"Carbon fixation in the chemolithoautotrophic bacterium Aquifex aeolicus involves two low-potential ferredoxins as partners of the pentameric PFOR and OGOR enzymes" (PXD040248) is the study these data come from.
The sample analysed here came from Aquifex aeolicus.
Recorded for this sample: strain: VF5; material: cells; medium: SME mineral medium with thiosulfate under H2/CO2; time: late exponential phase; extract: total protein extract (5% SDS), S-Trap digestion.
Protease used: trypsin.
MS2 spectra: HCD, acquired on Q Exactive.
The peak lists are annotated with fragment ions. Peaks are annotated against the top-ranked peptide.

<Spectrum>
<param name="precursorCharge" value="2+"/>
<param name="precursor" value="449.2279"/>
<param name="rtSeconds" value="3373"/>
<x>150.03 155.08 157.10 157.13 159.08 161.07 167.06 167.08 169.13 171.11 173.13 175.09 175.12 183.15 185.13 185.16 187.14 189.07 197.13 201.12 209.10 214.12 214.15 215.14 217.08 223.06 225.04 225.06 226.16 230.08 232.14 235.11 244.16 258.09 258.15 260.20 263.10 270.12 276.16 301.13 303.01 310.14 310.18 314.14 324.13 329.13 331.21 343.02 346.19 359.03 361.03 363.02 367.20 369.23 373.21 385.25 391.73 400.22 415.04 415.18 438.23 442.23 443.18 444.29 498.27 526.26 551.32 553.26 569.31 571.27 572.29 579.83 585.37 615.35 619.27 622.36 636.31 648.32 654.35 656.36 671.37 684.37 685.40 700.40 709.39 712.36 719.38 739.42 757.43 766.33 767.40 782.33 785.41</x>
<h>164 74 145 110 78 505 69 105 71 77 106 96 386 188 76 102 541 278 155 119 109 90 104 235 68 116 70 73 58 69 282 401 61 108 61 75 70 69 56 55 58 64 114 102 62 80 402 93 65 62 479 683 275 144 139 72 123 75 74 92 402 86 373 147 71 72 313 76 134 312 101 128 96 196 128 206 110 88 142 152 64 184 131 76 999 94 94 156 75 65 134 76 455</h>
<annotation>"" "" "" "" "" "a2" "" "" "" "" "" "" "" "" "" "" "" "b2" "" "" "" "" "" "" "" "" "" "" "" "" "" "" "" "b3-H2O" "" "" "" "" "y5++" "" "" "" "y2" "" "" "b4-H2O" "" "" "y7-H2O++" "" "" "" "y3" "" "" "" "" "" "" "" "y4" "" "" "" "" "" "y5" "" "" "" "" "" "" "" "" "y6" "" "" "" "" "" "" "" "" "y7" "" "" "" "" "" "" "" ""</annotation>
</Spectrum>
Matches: {"GMSAIAGYK": "99%"}
Formula: C39H64N10O12S; Calculated monoisotopic mass: 896.4426 Da; Mass error: -1.5 ppm; Explained intensity: 23%; Peptide ends: one end was not made by the enzyme